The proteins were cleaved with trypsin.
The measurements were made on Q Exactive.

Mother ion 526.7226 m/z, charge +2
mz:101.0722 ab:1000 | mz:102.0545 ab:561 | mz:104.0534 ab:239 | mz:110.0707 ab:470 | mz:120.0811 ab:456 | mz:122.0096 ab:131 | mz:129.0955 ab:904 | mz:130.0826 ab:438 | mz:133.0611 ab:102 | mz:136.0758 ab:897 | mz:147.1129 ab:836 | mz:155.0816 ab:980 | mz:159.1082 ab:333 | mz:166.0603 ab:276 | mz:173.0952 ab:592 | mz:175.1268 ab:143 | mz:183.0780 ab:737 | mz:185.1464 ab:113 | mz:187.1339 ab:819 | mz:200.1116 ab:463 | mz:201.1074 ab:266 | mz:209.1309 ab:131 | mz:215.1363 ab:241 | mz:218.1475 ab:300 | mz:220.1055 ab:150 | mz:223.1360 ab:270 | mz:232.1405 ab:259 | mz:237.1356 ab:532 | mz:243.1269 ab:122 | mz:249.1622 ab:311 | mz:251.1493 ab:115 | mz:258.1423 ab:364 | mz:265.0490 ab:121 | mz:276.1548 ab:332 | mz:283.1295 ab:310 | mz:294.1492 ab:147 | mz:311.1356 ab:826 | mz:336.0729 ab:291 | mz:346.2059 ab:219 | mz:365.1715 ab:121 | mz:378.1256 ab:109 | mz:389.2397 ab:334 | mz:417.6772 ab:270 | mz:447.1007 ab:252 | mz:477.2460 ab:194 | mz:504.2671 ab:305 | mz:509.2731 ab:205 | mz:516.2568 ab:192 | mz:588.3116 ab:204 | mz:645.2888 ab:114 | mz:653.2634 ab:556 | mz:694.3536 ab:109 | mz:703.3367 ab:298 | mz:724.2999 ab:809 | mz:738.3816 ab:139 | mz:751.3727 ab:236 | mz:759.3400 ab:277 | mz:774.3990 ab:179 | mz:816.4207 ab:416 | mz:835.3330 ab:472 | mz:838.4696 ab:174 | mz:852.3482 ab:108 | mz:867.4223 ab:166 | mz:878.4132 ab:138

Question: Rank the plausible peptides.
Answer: {"EAQAC[+45.9877]DLEK": 0.99}

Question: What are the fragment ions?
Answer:
  101.07 imm(Q)
  102.05 a1
  147.11 y1
  183.08 b2-H2O
  258.14 y2-H2O
  276.15 y2
  311.14 b3-H2O
  389.24 y3
  417.68 y7-H2O 2+
  504.27 y4
  653.26 y5
  724.30 y6
  835.33 y7-NH3

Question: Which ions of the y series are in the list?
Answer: y1, y2, y3, y4, y5 and y6.

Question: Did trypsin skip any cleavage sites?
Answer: No.

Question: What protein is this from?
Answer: Transaldolase (RCJMB04_9n21, Q5ZKN8), residues 278 to 286; the same sequence is also encoded elsewhere (other genes: 1).